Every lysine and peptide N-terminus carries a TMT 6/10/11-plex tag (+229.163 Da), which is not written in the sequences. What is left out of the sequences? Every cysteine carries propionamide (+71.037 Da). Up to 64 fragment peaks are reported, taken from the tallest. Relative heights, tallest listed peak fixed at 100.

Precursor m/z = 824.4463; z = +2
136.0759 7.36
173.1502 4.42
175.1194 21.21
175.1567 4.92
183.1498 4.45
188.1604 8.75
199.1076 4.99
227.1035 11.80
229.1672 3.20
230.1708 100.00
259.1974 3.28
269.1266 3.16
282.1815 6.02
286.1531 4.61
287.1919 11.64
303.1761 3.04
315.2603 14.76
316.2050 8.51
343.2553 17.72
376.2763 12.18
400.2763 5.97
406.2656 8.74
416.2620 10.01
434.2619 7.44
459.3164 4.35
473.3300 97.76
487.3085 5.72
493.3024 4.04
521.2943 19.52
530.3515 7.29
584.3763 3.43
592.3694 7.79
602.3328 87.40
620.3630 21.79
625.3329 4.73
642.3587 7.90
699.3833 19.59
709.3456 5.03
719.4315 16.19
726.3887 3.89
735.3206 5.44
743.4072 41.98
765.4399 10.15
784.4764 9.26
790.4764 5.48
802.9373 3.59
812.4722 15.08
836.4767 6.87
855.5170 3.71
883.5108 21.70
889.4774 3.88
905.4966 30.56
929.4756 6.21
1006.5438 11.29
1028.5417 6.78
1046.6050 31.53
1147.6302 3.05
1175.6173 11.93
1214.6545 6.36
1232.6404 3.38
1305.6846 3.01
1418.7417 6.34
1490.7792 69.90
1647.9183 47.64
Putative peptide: GFSVVADTPELQR (secure, 99%)
Modified residues: only the fixed ones | Calculated mass: 1646.8831 Da | Error: -3.0 ppm | Explained intensity: 37% | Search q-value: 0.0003 | Protein: LIM and SH3 domain protein 1 (Lasp1, Q61792) | Protein's organism: Mus musculus | Measured neutral mass: 1646.878 Da | Order not fixed by the main ion series: P9-E10
Peak identities:
y1	175.12
whole tag	230.17
a1	259.20
y2-NH3	286.15
b1	287.19
y2	303.18
a2	406.27
y3	416.26
b2	434.26
a3	493.30
b3	521.29
a4	592.37
b4	620.36
y5-NH3	625.33
y5	642.36
b5	719.43
y6	743.41
b6	790.48
b7	905.50
y8	929.48
b8	1006.54
y9	1028.54
b10	1232.64

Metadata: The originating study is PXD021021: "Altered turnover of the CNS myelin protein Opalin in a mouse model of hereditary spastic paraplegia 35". Derived from Mus musculus. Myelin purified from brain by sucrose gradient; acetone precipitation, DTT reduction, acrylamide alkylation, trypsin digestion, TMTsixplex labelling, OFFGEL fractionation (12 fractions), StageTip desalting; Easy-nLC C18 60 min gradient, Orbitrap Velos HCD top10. Conditions of this sample: material: brain myelin; mixed conditions: wild type and FA2H knockout at 6, 13 and 17 months. Enzyme: trypsin. These spectra were measured on LTQ Orbitrap Velos. Fragment m/z values are singly charged equivalents where a charge could be assigned, and as recorded otherwise.